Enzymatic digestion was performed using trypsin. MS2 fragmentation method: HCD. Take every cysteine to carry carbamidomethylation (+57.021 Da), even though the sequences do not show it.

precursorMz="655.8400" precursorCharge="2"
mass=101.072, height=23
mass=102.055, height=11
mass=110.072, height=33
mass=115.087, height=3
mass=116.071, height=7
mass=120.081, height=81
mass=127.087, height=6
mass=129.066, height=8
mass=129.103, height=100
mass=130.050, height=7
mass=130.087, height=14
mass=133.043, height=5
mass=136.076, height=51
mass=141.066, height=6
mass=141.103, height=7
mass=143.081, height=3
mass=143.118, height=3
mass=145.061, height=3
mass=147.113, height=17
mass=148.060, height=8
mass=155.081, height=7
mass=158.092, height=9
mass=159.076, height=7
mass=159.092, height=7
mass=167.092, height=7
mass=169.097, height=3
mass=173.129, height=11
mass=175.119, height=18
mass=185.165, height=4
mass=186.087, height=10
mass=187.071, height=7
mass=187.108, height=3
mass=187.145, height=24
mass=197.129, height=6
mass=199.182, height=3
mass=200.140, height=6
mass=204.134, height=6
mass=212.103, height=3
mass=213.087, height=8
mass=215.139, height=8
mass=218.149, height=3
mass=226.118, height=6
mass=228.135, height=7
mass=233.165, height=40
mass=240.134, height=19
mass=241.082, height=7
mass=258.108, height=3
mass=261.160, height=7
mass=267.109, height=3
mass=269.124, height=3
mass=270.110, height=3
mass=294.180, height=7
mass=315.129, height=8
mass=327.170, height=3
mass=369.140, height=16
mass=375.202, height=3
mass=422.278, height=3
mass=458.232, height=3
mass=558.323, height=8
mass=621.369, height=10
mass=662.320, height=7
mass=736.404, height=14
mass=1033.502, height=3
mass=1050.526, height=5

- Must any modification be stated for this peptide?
  Yes: deamidation on N6.

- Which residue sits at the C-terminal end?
  It is lysine (K).

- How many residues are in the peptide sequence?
  The peptide has 11 residues.

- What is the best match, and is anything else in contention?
  FLNAEN[Deamidated]AQKFK [highly likely, 95%]

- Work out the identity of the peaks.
  129.103 y1-H2O, 120.081 imm(F), 233.165 a2, 101.072 imm(Q), 147.113 y1, 130.087 y1-NH3, 736.404 y6, 102.055 imm(E), 621.369 y5, 315.129 internal NAE, 294.180 y2, 261.160 b2, 1050.526 y9, 375.202 b3, 422.278 y3, 1033.502 y9-NH3